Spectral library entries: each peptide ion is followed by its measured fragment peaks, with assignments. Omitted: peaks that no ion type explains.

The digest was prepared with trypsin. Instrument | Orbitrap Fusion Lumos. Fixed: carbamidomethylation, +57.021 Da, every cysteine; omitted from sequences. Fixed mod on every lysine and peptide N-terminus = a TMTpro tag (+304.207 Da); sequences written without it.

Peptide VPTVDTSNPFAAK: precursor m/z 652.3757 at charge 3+
<peaks>
[120.081]=12 (Imm-F)
[215.102]=3 (int VD)
[217.082]=4 (int DT)
[217.133]=22 (int PF-CO)
[245.128]=17 (int PF)
[299.137]=4 (int SNP)
[305.214]=13 (whole tag)
[316.166]=17 (int PFA)
[376.289]=14 (a(1))
[404.283]=100 (b(1))
[413.206]=15 (int PTVD)
[419.261]=18 (y(5)++)
[451.320]=52 (y(1))
[522.357]=73 (y(2))
[584.373]=16 (b(3)-H2O)
[593.394]=70 (y(3))
[602.383]=38 (b(3))
[673.457]=4 (a(4))
[701.452]=25 (b(4))
[740.462]=28 (y(4))
[816.478]=32 (b(5))
[837.515]=37 (y(5))
[899.516]=3 (b(6)-H2O)
[917.524]=6 (b(6))
[986.549]=10 (b(7)-H2O)
[1004.557]=5 (b(7))
[1100.588]=4 (b(8)-H2O)
[1101.579]=4 (b(8)-NH3)
[1118.600]=21 (b(8))
</peaks>
Est. probability: 99%